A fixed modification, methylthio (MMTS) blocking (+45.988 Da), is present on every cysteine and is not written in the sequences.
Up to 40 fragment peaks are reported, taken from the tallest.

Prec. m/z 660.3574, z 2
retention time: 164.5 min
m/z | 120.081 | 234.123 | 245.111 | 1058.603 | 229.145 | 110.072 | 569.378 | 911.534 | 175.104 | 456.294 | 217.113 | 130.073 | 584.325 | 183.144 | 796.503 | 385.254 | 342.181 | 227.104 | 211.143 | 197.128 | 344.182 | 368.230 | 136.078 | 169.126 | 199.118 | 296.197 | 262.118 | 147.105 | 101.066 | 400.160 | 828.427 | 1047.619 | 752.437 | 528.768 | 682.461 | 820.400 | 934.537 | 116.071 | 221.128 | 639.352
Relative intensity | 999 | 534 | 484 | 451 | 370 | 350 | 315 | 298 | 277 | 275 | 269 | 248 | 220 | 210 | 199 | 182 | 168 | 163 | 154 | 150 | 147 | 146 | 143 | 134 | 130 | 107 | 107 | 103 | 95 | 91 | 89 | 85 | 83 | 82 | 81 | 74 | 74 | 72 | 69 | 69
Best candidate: NFFDNLLAPLR - almost certain, 99%
Molecular formula: C62H94N16O16
Calculated mass: 1318.7034 Da
Precursor mass error: -2.4 ppm
Labelled peaks: 120.08 (Imm-F), 211.14 (int(PL)), 234.12 (a2), 262.12 (b2), 368.23 (y3-NH3), 385.25 (y3), 456.29 (y4), 569.38 (y5), 682.46 (y6), 796.50 (y7), 911.53 (y8), 1058.60 (y9)

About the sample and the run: The origin of the sample is Campylobacter jejuni subsp. jejuni 81116. Sample conditions: strain: 81116; genome: CP000814; material: cells; extract: periplasmic proteins (osmotic shock, TCA precipitation); medium: BHI with 5% fetal bovine serum; time: 16-18 h; setting: microaerobic, 37 °C. Cleaved with trypsin. The instrument used was Q Exactive.